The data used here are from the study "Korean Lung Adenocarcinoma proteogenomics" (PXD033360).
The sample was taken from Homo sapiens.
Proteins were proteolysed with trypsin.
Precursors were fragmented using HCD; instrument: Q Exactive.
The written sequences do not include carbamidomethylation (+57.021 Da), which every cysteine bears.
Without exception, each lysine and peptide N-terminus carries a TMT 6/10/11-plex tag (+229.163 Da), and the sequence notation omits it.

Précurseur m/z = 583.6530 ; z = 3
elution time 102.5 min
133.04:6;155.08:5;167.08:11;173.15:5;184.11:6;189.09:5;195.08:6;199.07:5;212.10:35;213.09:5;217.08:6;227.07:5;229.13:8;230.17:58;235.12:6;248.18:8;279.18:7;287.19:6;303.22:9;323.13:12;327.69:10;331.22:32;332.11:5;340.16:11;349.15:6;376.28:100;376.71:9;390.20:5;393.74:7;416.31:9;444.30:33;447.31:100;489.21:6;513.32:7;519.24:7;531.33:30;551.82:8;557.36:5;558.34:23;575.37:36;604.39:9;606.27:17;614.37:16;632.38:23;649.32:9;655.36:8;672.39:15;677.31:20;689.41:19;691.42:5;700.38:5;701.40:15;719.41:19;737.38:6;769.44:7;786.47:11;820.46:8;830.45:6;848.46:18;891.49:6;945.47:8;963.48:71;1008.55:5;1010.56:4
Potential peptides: {"TISTSEDPNQAK": "very high, 99%"}
Modifications: only the fixed ones
Chemical formula: C68[13C]8H127N17[15N]2O27
Precursor mass error: +0.8 ppm
Matched intensity: 78%
Backbone bonds with an ion: 11 of 11
Species: Homo sapiens
Observed mass: 1747.937 Da
Fragment assignments: y2 (447.31), y1 (376.28), b7 (963.48), tag ion (230.17), y3 (575.37), PN internal (212.10), b2 (444.30), b1 (331.22), b3 (531.33), b4 (632.38), y3-NH3 (558.34), y4 (689.41), b5 (719.41), b6 (848.46), b4-H2O (614.37), b5-H2O (701.40), y4-NH3 (672.39), y5 (786.47), PNQ internal (340.16), a1 (303.22), a2 (416.31), a4 (604.39), a6 (820.46), b7-H2O (945.47), b3-H2O (513.32), y5^2 (393.74), y5-NH3 (769.44), b6-H2O (830.45), SE internal (217.08), PN-CO internal (184.11), ST internal (189.09), SE-H2O internal (199.07), a5 (691.42), SED internal (332.11), y3-H2O (557.36), DP internal (213.09)